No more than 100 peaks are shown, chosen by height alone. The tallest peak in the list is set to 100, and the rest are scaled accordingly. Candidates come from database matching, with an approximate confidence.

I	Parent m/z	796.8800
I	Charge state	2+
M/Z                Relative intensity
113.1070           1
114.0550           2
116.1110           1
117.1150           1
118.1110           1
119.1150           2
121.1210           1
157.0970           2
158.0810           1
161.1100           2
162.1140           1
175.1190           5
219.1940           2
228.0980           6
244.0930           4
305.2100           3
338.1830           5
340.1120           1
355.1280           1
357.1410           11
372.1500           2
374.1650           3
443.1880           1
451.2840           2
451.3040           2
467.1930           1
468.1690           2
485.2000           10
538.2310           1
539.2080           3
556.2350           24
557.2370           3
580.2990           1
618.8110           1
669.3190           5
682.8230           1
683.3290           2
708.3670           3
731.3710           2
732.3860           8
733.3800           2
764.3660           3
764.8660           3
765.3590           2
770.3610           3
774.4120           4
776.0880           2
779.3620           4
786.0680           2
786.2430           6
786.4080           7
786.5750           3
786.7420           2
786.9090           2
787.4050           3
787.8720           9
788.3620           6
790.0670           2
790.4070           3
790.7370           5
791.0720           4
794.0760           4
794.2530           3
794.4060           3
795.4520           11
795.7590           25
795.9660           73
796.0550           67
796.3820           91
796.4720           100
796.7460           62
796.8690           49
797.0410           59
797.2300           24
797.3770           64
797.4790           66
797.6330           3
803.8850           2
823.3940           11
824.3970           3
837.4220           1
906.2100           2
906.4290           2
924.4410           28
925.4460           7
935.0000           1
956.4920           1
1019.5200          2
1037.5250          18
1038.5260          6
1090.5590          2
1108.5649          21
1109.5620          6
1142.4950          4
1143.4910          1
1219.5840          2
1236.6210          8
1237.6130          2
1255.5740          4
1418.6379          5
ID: [+42.0106]-ANEQALTDQELYR - firm, 99%
Mods: acetylation on the N-terminus
Protein match: HSF-type DNA-binding domain-containing protein (PTTT1_LOCUS29492, A0A8J9X647)
Location: 2-14
Organism: Phaeodactylum tricornutum
Order taken from the database: A1-N2
Ion assignments: y1 +R 175.1190 | y2 +Y 338.1830 | y4 +EL 580.2990 | y5 +Q 708.3670 | y6 +D 823.3940 | y7 +T 924.4410 | y8 +L 1037.5250 | y9 +A 1108.5649 | y10 +Q 1236.6210 | y10++ 618.8110 | y11++ +E 683.3290 | b2 +[+42.0106]-AN 228.0980 | b3 +E 357.1410 | b4 +Q 485.2000 | b5 +A 556.2350 | b6 +L 669.3190 | b7 +T 770.3610 | b10 +DQE 1142.4950 | b11 +L 1255.5740 | b12 +Y 1418.6379 | y7-H2O 906.4290 | y8-H2O 1019.5200 | y9-H2O 1090.5590 | y10-NH3 1219.5840 | b3-NH3 340.1120 | b4-H2O 467.1930 | b4-NH3 468.1690 | b5-H2O 538.2310 | b5-NH3 539.2080 | precursor-H2O++ 787.8720 | precursor-NH3++ 788.3620 | int NE 244.0930 | int NEQ 372.1500 | int NEQA 443.1880 | reporter ion 113.1070 | reporter ion 116.1110 | reporter ion 117.1150 | reporter ion 118.1110 | reporter ion 119.1150 | reporter ion 121.1210 | b5 isotope 557.2370 | y6 isotope 824.3970 | y7 isotope 925.4460 | y8 isotope 1038.5260 | y9 isotope 1109.5620 | b10 isotope 1143.4910

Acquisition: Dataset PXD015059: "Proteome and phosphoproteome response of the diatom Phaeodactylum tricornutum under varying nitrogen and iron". Derived from Phaeodactylum tricornutum. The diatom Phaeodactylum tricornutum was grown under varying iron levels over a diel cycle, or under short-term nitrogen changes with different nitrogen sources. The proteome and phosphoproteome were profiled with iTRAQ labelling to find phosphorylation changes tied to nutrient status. Recorded for this sample: material: cells. Proteolytic enzyme: trypsin. The peptides were measured on LTQ Orbitrap Velos.